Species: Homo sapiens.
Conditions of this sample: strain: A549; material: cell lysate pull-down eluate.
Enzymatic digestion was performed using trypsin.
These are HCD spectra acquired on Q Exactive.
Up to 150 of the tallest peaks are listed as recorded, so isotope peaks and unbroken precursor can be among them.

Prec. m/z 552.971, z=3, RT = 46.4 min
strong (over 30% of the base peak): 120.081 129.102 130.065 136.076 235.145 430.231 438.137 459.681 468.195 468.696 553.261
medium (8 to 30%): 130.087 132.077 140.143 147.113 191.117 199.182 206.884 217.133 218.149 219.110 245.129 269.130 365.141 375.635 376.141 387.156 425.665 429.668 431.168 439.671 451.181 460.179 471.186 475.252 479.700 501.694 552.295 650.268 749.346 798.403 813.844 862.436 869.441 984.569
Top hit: FAGASIKIAPAEAPDAK
Posterior probability: 90%
Could also be: n/a
PTMs: none
Chemical formula: C75H121N19O23
Monoisotopic mass: 1655.8883 Da
Explained intensity: 27%
Bond coverage: 6 of 16
Source protein: Insulin-like growth factor 2 mRNA-binding protein 3 (IGF2BP3, O00425)
Observed mass: 1655.891 Da
Annotated peaks:
| m/z | ion |
|---|---|
| 120.081 | Imm-F |
| 129.102 | y1-H2O+ |
| 130.087 | y1-NH3+ |
| 147.113 | y1+ |
| 191.117 | a2+ |
| 218.149 | y2+ |
| 219.110 | b2+ |
| 430.231 | y4+ |
| 798.403 | y8+ |
| 869.441 | y9+ |